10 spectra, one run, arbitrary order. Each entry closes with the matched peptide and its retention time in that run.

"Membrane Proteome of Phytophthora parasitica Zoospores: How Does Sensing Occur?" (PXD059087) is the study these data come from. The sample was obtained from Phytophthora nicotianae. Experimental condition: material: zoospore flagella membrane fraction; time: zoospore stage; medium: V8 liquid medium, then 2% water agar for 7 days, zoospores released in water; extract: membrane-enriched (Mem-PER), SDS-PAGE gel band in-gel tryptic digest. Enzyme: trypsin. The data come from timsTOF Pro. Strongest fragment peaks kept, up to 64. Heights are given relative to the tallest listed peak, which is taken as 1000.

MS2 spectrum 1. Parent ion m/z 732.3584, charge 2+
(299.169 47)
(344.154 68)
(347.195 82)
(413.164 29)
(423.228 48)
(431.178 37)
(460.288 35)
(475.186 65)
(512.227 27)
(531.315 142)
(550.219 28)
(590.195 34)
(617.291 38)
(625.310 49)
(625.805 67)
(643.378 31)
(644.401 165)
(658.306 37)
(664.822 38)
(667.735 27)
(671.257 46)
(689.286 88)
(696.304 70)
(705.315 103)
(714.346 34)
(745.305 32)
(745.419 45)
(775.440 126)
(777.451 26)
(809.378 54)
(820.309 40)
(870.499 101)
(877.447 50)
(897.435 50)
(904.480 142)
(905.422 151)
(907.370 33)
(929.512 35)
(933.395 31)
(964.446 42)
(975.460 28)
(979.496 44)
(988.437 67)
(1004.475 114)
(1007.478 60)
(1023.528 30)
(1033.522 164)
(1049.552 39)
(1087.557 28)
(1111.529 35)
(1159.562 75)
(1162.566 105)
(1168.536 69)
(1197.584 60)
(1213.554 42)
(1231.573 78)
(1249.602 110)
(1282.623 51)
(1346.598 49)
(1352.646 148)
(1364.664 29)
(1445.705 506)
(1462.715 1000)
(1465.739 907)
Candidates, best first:
#1 VDSEEEMLALAEK, probability 0.99
Interpreted peaks:
347.195 → y3
531.315 → y5
644.401 → y6
775.440 → y7
904.480 → y8
1033.522 → y9
1162.566 → y10
1249.602 → y11
625.310 → y11^2
431.178 → b4
820.309 → b7
933.395 → b8
1231.573 → y11-H2O
1346.598 → y12-H2O
413.164 → b4-H2O
671.257 → b6-H2O
Eluted at 29.8 min

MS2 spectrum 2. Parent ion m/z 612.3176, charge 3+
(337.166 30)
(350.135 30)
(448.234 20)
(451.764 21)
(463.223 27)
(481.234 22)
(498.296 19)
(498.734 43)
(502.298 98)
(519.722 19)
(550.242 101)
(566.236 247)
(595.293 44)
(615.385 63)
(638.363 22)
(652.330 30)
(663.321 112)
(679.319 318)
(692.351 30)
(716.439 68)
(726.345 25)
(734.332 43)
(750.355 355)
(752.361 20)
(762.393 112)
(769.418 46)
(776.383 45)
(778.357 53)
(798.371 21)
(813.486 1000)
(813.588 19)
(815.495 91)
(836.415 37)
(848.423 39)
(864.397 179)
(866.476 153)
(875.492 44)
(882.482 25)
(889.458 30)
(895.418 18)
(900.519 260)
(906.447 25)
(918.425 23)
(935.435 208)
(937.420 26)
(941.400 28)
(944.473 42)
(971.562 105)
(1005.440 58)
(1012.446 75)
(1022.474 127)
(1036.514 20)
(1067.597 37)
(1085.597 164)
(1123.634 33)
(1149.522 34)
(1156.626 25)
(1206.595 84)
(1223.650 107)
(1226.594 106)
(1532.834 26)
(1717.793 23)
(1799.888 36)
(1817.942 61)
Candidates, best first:
#1 HQADNIANASPTLVLDR, probability 0.99
Interpreted peaks:
502.298 → y4
615.385 → y5
716.439 → y6
813.486 → y7
900.519 → y8
971.562 → y9
1085.597 → y10
1156.626 → y11
337.166 → b3
566.236 → b5
679.319 → b6
750.355 → b7
864.397 → b8
935.435 → b9
1022.474 → b10
1067.597 → y10-H2O
1005.440 → b10-NH3
Eluted at 24.3 min

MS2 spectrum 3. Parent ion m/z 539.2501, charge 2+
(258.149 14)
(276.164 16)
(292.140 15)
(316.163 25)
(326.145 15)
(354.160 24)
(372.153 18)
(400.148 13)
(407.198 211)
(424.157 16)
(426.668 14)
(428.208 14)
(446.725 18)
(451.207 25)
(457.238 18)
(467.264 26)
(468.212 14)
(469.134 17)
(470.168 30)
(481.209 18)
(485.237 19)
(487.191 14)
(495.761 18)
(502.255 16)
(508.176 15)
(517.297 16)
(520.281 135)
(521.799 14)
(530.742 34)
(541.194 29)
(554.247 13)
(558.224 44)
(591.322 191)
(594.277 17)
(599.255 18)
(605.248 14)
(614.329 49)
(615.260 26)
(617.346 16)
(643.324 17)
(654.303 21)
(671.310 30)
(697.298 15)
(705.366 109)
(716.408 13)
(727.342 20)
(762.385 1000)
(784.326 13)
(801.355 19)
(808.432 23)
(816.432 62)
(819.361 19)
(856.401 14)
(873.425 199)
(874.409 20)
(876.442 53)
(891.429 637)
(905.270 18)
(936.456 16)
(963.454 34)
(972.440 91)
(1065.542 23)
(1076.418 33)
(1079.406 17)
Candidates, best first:
#1 DAEGNAIMEK, probability 0.99
Interpreted peaks:
407.198 → y3
520.281 → y4
591.322 → y5
705.366 → y6
762.385 → y7
891.429 → y8
558.224 → b6
671.310 → b7
258.149 → y2-H2O
873.425 → y8-H2O
874.409 → y8-NH3
541.194 → b6-NH3
784.326 → b8-H2O
530.742 → prec-NH3^2
372.153 → internal AEGN
Eluted at 11.3 min

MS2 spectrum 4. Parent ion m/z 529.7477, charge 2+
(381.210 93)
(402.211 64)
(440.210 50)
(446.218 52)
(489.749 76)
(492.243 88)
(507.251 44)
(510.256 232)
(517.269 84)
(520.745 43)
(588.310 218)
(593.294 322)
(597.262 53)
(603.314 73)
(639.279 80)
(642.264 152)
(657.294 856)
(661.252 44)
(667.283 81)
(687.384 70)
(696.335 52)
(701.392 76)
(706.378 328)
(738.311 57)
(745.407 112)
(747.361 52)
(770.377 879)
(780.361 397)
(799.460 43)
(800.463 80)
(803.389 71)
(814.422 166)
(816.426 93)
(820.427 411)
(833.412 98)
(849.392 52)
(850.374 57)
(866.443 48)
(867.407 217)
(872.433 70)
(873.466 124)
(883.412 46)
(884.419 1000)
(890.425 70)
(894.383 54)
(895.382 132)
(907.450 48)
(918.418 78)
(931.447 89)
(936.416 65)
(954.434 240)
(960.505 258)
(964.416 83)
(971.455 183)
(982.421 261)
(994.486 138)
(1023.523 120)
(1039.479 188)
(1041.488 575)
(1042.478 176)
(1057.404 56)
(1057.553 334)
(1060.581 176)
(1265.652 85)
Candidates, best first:
#1 SSNLM(ox)ESFK, probability 0.99
Interpreted peaks:
381.210 → y3
510.256 → y4
657.294 → y5
770.377 → y6
884.419 → y7
971.455 → y8
492.243 → y4-H2O
593.294 → y5-CH4SO
639.279 → y5-H2O
706.378 → y6-CH4SO
820.427 → y7-CH4SO
907.450 → y8-CH4SO
954.434 → y8-NH3
661.252 → b6-NH3
520.745 → prec-H2O^2
Eluted at 12.0 min

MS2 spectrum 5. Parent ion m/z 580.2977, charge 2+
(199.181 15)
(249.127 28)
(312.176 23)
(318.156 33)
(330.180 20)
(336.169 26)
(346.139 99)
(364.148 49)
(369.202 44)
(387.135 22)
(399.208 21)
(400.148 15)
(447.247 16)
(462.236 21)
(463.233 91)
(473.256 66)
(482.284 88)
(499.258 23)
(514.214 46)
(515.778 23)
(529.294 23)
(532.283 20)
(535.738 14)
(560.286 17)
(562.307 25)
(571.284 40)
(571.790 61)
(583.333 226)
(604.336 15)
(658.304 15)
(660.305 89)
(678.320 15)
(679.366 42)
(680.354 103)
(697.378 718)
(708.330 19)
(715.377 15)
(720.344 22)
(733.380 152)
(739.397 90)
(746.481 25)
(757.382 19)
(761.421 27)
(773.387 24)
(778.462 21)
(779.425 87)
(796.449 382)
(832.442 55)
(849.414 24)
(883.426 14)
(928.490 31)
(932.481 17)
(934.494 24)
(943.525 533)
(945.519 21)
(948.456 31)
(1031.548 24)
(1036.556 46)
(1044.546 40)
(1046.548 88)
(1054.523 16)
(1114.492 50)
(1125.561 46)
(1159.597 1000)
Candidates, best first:
#1 DTFVNTIGHR, probability 0.99
Interpreted peaks:
312.176 → y2
369.202 → y3
482.284 → y4
583.333 → y5
697.378 → y6
796.449 → y7
943.525 → y8
1044.546 → y9
364.148 → b3
678.320 → b6
679.366 → y6-H2O
680.354 → y6-NH3
779.425 → y7-NH3
346.139 → b3-H2O
660.305 → b6-H2O
773.387 → b7-H2O
571.284 → prec-H2O^2
571.790 → prec-NH3^2
1159.597 → prec
462.236 → internal TFVN
Eluted at 15.4 min

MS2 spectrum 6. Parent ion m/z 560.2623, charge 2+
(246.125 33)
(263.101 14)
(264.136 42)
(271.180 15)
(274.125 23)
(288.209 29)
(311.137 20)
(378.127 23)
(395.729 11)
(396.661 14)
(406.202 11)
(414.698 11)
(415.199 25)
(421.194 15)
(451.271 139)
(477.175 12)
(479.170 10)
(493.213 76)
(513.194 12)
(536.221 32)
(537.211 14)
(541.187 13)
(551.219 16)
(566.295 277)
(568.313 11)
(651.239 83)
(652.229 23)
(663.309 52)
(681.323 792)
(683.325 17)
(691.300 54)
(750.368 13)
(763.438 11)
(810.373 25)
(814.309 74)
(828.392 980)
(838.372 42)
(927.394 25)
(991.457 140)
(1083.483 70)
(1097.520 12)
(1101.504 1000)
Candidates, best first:
#1 QYFDDYIR, probability 0.99
Interpreted peaks:
451.271 → y3
566.295 → y4
681.323 → y5
828.392 → y6
414.698 → y6^2
991.457 → y7
271.180 → y2-NH3
663.309 → y5-H2O
536.221 → b4-H2O
651.239 → b5-H2O
652.229 → b5-NH3
814.309 → b6-H2O
927.394 → b7-H2O
264.136 → a2
Eluted at 26.1 min

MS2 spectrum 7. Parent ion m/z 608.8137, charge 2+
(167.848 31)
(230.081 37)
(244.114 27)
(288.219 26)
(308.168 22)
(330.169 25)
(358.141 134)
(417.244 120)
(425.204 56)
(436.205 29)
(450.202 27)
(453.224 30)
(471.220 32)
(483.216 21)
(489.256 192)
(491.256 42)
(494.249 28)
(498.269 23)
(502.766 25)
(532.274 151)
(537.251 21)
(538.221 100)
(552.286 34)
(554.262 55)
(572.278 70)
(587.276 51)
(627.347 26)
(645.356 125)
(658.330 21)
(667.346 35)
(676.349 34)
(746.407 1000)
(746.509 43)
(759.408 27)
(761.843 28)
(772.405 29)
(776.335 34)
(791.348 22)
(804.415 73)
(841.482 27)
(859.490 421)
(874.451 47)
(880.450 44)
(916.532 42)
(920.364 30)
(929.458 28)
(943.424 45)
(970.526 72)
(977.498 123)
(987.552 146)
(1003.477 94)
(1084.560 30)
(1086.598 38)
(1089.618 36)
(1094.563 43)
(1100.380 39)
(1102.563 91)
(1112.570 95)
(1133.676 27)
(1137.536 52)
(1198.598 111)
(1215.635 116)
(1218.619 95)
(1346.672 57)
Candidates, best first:
#1 NDQITLDEIR, probability 0.99
Interpreted peaks:
417.244 → y3
532.274 → y4
645.356 → y5
746.407 → y6
859.490 → y7
987.552 → y8
1102.563 → y9
230.081 → b2
358.141 → b3
471.220 → b4
572.278 → b5
627.347 → y5-H2O
841.482 → y7-H2O
970.526 → y8-NH3
1084.560 → y9-H2O
554.262 → b5-H2O
667.346 → b6-H2O
330.169 → internal TLD
Eluted at 24.4 min

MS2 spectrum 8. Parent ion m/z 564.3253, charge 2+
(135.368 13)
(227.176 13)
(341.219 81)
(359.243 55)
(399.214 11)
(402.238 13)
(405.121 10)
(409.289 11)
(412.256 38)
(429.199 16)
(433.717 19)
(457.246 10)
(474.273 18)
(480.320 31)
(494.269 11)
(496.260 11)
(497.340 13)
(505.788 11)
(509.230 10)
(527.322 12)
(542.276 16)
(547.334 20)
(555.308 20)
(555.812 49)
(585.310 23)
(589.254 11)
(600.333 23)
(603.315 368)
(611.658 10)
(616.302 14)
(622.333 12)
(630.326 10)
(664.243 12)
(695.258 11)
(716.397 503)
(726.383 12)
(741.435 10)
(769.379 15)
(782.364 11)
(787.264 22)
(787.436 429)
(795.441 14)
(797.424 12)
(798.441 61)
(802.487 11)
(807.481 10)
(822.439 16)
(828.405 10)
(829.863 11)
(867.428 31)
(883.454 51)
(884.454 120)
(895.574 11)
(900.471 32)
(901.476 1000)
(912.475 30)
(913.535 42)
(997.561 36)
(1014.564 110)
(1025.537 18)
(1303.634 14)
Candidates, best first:
#1 LLNAIEDLAR, probability 0.99
Interpreted peaks:
359.243 → y3
474.273 → y4
603.315 → y5
716.397 → y6
787.436 → y7
901.476 → y8
1014.564 → y9
227.176 → b2
341.219 → b3
412.256 → b4
457.246 → y4-NH3
585.310 → y5-H2O
883.454 → y8-H2O
884.454 → y8-NH3
555.812 → prec-NH3^2
429.199 → internal AIED
Eluted at 31.0 min

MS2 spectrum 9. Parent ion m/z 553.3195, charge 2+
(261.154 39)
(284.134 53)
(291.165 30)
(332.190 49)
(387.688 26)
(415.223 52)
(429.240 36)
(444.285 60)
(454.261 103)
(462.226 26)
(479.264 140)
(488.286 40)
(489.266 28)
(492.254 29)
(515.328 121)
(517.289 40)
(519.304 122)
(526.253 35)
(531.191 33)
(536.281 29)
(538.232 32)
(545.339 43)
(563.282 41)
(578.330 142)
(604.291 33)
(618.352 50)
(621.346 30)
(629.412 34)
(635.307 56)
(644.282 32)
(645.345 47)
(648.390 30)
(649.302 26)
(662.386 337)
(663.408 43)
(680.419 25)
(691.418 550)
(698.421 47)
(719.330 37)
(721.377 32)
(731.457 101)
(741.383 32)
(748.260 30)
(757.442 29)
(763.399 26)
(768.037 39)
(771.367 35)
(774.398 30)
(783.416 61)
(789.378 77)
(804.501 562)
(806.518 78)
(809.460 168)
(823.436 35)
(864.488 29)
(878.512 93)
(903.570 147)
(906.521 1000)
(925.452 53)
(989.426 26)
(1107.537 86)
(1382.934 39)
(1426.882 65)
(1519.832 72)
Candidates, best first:
#1 DSVLLVFANK, probability 0.99
Interpreted peaks:
261.154 → y2
332.190 → y3
479.264 → y4
578.330 → y5
691.418 → y6
804.501 → y7
903.570 → y8
415.223 → b4
Eluted at 33.7 min

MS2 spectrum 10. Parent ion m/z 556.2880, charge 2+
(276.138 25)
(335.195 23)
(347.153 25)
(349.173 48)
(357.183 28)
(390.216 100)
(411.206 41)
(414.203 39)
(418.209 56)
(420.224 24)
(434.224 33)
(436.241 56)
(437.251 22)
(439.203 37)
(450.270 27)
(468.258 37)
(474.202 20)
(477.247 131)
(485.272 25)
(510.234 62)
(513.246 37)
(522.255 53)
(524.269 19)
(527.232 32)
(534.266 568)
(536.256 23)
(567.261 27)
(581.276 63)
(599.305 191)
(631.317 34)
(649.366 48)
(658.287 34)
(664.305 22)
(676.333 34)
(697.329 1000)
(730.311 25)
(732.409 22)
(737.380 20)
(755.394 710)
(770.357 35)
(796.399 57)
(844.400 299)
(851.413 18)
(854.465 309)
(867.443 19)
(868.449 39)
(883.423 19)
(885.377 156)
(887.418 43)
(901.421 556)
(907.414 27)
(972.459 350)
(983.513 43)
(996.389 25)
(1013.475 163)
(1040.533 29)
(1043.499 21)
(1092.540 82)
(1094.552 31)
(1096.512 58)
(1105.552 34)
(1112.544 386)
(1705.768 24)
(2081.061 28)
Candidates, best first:
#1 AGEVGVYTTSK, probability 0.99
Interpreted peaks:
335.195 → y3
436.241 → y4
599.305 → y5
755.394 → y7
854.465 → y8
983.513 → y9
1040.533 → y10
357.183 → b4
414.203 → b5
676.333 → b7
737.380 → y7-H2O
Eluted at 10.4 min